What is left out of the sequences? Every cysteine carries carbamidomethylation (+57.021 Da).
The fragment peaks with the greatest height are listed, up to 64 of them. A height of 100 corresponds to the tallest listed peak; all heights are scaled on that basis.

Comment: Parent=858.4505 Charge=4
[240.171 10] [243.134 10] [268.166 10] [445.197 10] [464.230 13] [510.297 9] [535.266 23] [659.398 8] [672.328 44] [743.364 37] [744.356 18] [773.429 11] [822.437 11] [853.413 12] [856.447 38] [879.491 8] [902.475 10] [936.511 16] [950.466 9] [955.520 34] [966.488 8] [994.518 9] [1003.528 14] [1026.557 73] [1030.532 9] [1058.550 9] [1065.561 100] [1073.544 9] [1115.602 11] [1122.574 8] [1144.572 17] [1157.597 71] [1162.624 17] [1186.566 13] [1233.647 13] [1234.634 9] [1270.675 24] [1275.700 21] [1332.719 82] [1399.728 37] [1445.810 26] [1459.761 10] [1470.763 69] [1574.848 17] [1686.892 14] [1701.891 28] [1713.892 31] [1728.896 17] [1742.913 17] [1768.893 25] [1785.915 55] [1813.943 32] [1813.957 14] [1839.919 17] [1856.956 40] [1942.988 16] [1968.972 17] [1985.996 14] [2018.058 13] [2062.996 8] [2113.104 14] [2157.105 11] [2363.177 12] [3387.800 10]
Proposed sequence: VIESLIHSGEPLGLEAGSK(+43.01)AELMAVLAHAGMTR (0.90)
Modifications: carbamylation on K19
Chemical formula: C148H248N42O47S2
Calculated monoisotopic mass: 3429.7748 Da
Mass error: -0.6 ppm
Cleavages seen: 23 of 32
Neutral mass: 3429.773 Da
Stretches of unproven order: V1-I2, S4-S8, S18-K19, G30-R33
Peaks accounted for:
* 243.134 = IE internal
* 268.166 = PLG internal
* 464.230 = y4+
* 510.297 = PLGLE internal
* 535.266 = y5+
* 672.328 = y6+
* 743.364 = y7+
* 856.447 = y8+
* 879.491 = b8+
* 936.511 = b9+
* 955.520 = y9+
* 1026.557 = y10+
* 1030.532 = y30+++
* 1065.561 = b10+
* 1073.544 = y31+++
* 1157.597 = y11+
* 1162.624 = b11+
* 1270.675 = y12+
* 1275.700 = b12+
* 1332.719 = b13+
* 1399.728 = y13+
* 1445.810 = b14+
* 1470.763 = y14+
* 1574.848 = b15+
* 1728.896 = y16+
* 1768.893 = y17-NH3+
* 1785.915 = y17+
* 1839.919 = y18-NH3+
* 1856.956 = y18+
* 1968.972 = y19-NH3+
* 1985.996 = y19+

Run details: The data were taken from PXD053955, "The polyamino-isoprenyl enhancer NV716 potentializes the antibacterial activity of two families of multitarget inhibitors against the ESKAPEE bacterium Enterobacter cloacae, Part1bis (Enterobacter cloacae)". This one is from Enterobacter cloacae. Digestion was done with trypsin. Spectrometer: Q Exactive Plus. The peak lists were processed by MaxQuant, which moves fragments of known charge to their 1+ m/z.